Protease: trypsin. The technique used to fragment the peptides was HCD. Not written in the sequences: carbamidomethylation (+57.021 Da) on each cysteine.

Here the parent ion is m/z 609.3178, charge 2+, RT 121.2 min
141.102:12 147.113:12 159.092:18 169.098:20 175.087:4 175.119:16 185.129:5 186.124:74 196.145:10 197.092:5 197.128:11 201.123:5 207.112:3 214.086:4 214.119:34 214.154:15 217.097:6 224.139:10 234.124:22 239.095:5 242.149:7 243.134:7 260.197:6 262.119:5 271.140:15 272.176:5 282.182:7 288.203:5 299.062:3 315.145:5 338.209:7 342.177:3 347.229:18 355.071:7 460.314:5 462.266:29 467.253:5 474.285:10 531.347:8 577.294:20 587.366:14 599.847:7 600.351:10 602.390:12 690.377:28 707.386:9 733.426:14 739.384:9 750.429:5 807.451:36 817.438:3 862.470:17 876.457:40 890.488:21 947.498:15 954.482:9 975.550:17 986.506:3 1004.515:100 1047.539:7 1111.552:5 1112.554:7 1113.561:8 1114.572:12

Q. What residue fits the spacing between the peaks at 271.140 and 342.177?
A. Gap 71.037: alanine (A), residue mass 71.037.

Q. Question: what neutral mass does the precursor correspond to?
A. Taking the proton mass 1.00728 off the m/z and then multiplying by 2 gives 1216.621 Da.

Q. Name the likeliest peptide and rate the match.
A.
1. NVGAWLDSLSR (0.99)

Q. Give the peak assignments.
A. 1004.515 y9, 186.124 a2, 876.457 y7, 214.119 b2, 462.266 y4, 690.377 y6, 577.294 y5, 159.092 immonium W, 175.119 y1, 271.140 b3, 947.498 y8, 197.092 b2-NH3, 315.145 int(GAW), 201.123 int(SL), 342.177 b4, 986.506 y9-H2O
Looks chimeric with: NFM[+15.9949]GYLWIR [z=2] - 262.119 b2, 288.203 y2, 474.285 y3, 587.366 y4, 750.429 y5, 807.451 y6, 954.482 y7